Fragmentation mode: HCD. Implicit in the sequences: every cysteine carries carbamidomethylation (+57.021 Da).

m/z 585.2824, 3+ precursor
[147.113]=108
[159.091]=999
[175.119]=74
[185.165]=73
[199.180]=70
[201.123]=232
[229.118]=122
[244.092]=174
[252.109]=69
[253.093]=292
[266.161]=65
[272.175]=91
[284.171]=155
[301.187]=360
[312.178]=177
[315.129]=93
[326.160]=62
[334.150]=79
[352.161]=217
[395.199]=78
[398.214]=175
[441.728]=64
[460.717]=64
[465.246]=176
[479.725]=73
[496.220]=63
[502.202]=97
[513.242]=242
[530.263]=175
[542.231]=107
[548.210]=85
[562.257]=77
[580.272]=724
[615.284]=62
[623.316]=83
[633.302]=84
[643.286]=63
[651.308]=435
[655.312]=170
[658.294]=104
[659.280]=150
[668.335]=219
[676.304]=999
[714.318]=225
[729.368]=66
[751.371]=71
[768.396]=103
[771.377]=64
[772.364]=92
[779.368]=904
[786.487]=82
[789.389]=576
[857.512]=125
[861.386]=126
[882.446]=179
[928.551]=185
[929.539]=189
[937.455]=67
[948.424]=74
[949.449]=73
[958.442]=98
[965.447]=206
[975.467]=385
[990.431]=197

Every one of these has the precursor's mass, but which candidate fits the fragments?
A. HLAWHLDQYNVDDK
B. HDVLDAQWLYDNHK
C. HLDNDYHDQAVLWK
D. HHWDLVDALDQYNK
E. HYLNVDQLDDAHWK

The answer is B, HDVLDAQWLYDNHK.

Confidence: 0.99
Peak assignments: 147.113 (y1) | 159.091 (immonium W) | 201.123 (int(LD-CO)) | 229.118 (int(LD)) | 252.109 (int(NH)) | 253.093 (b2) | 266.161 (y2-H2O) | 284.171 (y2) | 315.129 (int(DAQ)) | 326.160 (b6^2) | 334.150 (b3-H2O) | 352.161 (b3) | 395.199 (y6^2) | 398.214 (y3) | 465.246 (b4) | 479.725 (y7-NH3^2) | 496.220 (y4-NH3) | 513.242 (y4) | 562.257 (b5-H2O) | 580.272 (b5) | 623.316 (a6) | 633.302 (b6-H2O) | 651.308 (b6) | 658.294 (y5-H2O) | 659.280 (y5-NH3) | 676.304 (y5) | 751.371 (y12^2) | 771.377 (y6-H2O) | 772.364 (y6-NH3) | 779.368 (b7) | 789.389 (y6) | 937.455 (a8) | 948.424 (b8-NH3) | 958.442 (y7-NH3) | 965.447 (b8) | 975.467 (y7)